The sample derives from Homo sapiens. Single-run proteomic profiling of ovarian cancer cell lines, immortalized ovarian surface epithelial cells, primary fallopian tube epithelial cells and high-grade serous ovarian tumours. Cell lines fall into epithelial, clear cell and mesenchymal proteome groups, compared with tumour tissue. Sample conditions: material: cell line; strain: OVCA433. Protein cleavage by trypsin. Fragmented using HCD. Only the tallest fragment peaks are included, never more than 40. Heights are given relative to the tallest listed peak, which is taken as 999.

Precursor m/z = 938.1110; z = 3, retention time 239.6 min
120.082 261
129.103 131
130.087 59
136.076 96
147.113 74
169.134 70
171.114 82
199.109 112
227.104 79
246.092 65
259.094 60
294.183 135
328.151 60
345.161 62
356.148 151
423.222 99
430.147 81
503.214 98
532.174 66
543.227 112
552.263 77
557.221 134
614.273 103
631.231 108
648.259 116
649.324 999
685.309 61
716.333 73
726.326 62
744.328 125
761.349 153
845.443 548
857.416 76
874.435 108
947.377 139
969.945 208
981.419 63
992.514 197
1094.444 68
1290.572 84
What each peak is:
* 147.113 = y1
* 294.183 = y2
* 423.222 = y3
* 552.263 = y4
* 649.324 = y5
* 845.443 = y7
* 992.514 = y8
* 969.945 = y17++
* 648.259 = b6
* 761.349 = b7
* 874.435 = b8
* 129.103 = y1-H2O
* 130.087 = y1-NH3
* 532.174 = b5-NH3
* 631.231 = b6-NH3
* 744.328 = b7-NH3
* 857.416 = b8-NH3
* 171.114 = internal PT-CO
* 199.109 = internal PT
* 227.104 = internal PE
* 246.092 = internal MN
* 259.094 = internal EQ[Deamidated]
* 328.151 = internal PTE
* 345.161 = internal MNV
* 356.148 = internal PEQ[Deamidated]
* 503.214 = internal PEQ[Deamidated]F
* 557.221 = internal PTEGGD
* 120.082 = immonium F
Proposed peptide: SSEMNVLIPTEGGDFNEFPVPEQ[Deamidated]FK, 90%
Modifications: deamidation on Q23; Calculated mass: 2811.2949 Da; Share of listed intensity explained: 81%; Backbone bonds with an ion: 10 of 24; Species: Homo sapiens; Measured neutral mass: 2811.311 Da; Residues whose order the peaks leave open: S1-V6, P9-E17, P19-V20